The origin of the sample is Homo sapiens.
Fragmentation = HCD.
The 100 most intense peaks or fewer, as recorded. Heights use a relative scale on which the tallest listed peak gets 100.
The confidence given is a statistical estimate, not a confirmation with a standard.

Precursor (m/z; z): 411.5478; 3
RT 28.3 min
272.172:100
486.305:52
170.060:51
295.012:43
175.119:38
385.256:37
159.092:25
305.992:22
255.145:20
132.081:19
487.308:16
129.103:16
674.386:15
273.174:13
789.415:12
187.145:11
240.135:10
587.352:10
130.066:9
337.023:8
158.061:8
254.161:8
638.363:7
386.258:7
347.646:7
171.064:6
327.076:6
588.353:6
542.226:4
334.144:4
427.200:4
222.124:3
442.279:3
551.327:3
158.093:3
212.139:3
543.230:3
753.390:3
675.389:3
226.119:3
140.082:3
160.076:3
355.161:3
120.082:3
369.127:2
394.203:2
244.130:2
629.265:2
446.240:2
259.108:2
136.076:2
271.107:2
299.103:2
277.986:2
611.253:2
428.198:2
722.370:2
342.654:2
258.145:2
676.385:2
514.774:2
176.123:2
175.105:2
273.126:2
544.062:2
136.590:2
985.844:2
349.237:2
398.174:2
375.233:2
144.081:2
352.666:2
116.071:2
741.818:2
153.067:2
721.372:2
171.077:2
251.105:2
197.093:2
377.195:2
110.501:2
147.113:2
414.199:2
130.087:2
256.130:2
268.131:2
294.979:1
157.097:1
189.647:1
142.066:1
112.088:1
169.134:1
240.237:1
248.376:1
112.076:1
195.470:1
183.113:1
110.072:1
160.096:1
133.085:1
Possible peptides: {"WEKN(deam)STTLPR": "almost certain"}
Modified residues: deamidation on N4 | Elemental formula: C54H85N15O18 | Error: +1.5 ppm | From protein: Vasodilator-stimulated phosphoprotein (VASP, P50552) | Neutral mass: 1231.622 Da | Residues whose order the peaks leave open: W1-K3
Identified fragments: 272.172 y2, 486.305 y4, 175.119 y1, 385.256 y3, 159.092 Imm-W, 255.145 y2-17, 487.308 y4 13C, 674.386 y6, 273.174 y2 13C, 789.415 y7, 240.135 int(EK-18), 587.352 y5, 254.161 y2-18, 386.258 y3 13C, 588.353 y5 13C, 542.226 b4-17, 427.200 b3-17, 158.093 y1-17, 543.230 b4-17 13C, 675.389 y6 13C, 244.130 int(KN(deam)), 258.145 int(EK), 514.774 y9-18^2, 176.123 y1 13C, 136.590 y2^2, 112.088 Imm-R-17, 160.096 Imm-W 13C